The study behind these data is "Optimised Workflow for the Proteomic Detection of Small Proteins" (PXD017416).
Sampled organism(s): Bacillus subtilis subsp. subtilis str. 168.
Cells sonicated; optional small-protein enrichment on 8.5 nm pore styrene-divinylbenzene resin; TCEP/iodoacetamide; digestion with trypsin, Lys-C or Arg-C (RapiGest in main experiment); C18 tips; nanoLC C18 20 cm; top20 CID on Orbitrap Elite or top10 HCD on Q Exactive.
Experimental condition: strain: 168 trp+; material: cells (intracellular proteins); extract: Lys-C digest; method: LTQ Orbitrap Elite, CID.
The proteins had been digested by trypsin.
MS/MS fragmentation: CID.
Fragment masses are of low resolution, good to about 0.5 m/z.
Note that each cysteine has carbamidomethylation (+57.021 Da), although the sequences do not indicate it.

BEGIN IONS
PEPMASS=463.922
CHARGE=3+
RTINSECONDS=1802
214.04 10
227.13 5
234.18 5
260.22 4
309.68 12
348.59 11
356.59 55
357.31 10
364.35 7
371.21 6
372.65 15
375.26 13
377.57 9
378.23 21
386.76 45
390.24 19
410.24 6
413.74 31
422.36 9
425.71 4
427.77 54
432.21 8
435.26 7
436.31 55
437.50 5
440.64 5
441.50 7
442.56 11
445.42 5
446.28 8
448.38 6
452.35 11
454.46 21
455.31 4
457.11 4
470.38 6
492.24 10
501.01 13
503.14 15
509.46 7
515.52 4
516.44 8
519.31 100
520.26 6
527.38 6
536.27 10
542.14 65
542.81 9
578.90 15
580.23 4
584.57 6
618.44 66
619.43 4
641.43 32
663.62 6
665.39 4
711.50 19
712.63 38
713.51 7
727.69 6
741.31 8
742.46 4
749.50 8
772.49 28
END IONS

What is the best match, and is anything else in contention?
RSLLGNMVEGVSK
Probability correct: 99%

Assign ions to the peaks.
y5 at 519.31, y6 at 618.44, b8^2+ at 436.31, b7^2+ at 386.76, b6 at 641.43, b7 at 772.49, y4 at 390.24, b11^2+ at 578.90, y7^2+ at 375.26, b9^2+ at 501.01, y6^2+ at 309.68, b3 at 357.31, y8^2+ at 432.21, y7 at 749.50, y5 isotope at 520.26, b4 at 470.38, b5 at 527.38, b2-NH3 at 227.13, y2 at 234.18, y6 isotope at 619.43, y5^2+ at 260.22

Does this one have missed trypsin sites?
Missed after R1; count 1.

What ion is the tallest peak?
m/z 519.31 represents y5, namely the last 5 residues (EGVSK), charge 1+.

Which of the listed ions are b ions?
b3, b4, b5, b6, b7, b8, b9 and b11.

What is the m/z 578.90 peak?
What appears at m/z 578.90 is b11^2+, namely the first 11 residues (RSLLGNMVEGV), charge 2+.